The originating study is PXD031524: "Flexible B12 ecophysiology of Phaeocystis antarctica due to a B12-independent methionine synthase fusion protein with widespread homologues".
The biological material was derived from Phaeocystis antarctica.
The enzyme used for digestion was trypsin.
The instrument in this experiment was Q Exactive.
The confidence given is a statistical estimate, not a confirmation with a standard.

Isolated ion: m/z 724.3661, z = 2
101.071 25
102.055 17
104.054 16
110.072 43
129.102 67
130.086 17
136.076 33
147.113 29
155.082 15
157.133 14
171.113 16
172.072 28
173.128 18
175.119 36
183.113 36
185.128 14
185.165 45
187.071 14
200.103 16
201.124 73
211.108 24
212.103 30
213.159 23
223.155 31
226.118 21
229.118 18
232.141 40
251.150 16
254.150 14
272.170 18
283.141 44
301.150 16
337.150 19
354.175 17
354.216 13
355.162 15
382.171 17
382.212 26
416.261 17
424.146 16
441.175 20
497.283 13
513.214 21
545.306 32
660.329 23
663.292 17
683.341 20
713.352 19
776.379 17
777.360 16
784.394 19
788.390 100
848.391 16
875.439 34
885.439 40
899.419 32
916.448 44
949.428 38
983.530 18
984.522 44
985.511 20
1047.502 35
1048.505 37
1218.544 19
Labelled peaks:
- y1 +R, 175.119
- y2 +G, 232.141
- y7, 777.360
- y8 +A, 848.391
- y9 +T, 949.428
- y10 +V, 1048.505
- y13 2+ +ATV, 660.329
- b3 +AGA, 200.103
- b4 +T, 301.150
- y7-CH4SO, 713.352
- y8-CH4SO, 784.394
- y9-CH4SO, 885.439
- b4-H2O, 283.141
- b5-H2O, 382.212
- a2, 101.071
- imm(M), 104.054
Shortlist: {"AGATVVTASVM(ox)PDGR": "99%"}
Modifications: oxidation on M11
Formula: C59H102N18O22S
Share of listed intensity explained: 25%
Backbone bonds with an ion: 9 of 14
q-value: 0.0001
Species: Phaeocystis antarctica
Observed mass: 1446.718 Da
Order taken from the database: A1-G2, S9-D13